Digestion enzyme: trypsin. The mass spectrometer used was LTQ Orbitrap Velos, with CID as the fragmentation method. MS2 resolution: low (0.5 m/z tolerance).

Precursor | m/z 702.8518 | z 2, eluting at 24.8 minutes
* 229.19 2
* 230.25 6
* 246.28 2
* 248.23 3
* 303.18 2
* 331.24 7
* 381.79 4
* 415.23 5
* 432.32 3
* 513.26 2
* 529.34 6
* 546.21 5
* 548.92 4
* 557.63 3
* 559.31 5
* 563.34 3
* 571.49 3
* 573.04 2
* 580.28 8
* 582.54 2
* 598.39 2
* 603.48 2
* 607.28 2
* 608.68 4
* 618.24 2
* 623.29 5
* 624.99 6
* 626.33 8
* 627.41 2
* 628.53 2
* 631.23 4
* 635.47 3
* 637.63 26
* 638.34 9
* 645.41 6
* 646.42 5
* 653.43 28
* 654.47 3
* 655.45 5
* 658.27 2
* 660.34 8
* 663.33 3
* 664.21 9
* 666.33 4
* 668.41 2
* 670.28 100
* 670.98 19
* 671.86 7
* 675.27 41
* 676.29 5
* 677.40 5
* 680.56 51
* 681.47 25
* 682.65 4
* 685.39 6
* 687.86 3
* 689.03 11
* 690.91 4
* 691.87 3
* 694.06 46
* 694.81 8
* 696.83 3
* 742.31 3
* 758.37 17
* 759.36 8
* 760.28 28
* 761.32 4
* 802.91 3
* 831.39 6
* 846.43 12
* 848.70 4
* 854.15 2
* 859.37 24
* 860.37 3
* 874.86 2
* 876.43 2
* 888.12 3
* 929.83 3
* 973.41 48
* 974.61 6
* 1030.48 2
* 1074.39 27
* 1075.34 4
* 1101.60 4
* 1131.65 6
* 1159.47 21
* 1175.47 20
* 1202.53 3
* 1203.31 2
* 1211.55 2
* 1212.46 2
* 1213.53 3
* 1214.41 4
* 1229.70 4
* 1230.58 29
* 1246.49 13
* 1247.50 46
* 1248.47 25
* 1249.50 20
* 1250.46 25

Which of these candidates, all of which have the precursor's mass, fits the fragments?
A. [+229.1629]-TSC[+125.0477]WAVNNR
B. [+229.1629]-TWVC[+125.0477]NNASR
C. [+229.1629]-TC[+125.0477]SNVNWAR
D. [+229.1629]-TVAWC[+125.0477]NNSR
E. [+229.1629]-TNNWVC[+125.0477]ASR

C; [+229.1629]-TC[+125.0477]SNVNWAR. How many b and y ions does each candidate match? 6 for A, 4 for B, 15 for C, 4 for D and 6 for E.

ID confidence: 0.99
Ions assigned:
973.41 b6
694.06 p-H2O++
1230.58 b8
760.28 b4
1074.39 y8
859.37 b5
1159.47 b7
846.43 y7
331.24 b1
974.61 b6 isotope
831.39 a5
546.21 y4
559.31 b2
1075.34 y8 isotope
761.32 b4 isotope
1213.53 b8-NH3
1202.53 a8
432.32 y3
860.37 b5 isotope
1212.46 b8-H2O
303.18 a1
618.24 a3